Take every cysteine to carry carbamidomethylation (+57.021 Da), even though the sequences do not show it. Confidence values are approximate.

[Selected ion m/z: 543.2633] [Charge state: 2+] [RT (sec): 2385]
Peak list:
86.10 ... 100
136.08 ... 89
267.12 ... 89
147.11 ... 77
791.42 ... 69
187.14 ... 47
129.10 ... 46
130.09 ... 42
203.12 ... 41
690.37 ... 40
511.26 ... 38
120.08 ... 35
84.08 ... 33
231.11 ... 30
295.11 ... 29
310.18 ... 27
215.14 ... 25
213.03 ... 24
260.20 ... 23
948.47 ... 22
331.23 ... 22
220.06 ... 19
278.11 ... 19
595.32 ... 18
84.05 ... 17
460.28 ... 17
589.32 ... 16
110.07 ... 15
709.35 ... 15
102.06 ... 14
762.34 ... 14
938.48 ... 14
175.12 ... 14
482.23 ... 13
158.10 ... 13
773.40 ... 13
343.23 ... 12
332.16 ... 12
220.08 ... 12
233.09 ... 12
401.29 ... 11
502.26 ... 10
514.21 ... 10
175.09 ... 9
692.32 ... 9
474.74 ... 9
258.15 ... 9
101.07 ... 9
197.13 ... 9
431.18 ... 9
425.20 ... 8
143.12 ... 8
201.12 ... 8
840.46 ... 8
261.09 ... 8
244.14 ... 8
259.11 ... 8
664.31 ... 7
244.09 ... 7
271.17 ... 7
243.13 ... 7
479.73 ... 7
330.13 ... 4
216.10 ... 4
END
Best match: M[Oxidation]FTTEEALK
Confidence in the match: firm, 99%
Modified residues: oxidation on M1
Formula: C47H76N10O17S
Calculated mass: 1084.5111 Da
Precursor mass error: +0.9 ppm
Share of listed intensity explained: 57%
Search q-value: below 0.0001
Protein match: Enoyl-CoA delta isomerase 1, mitochondrial (Dmel\CG4598, Q9VL68)
Observed mass: 1084.512 Da
Residues whose order the peaks leave open: none
Assigned peaks:
imm(E-H2O): 84.05
imm(K-NH3): 84.08
imm(L/I): 86.10
imm(E): 102.06
imm(F): 120.08
y1-H2O: 129.10
y1-NH3: 130.09
y1: 147.11
b2-CH4SO: 231.11
y2: 260.20
a2: 267.12
b2: 295.11
internal EEA: 330.13
y3: 331.23
b3-CH4SO: 332.16
internal TEEA: 431.18
y4: 460.28
prec-CH4SO++: 511.26
y5: 589.32
y6: 690.37
b7-CH4SO: 762.34
y7-H2O: 773.40
y7: 791.42
y8: 938.48

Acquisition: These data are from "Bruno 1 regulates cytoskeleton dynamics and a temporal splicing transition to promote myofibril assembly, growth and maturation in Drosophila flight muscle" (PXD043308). The sample was sourced from Drosophila melanogaster. Sample conditions: material: flight muscle. Cleaved with trypsin. Peptides were fragmented with HCD and the spectra were recorded on Q Exactive HF.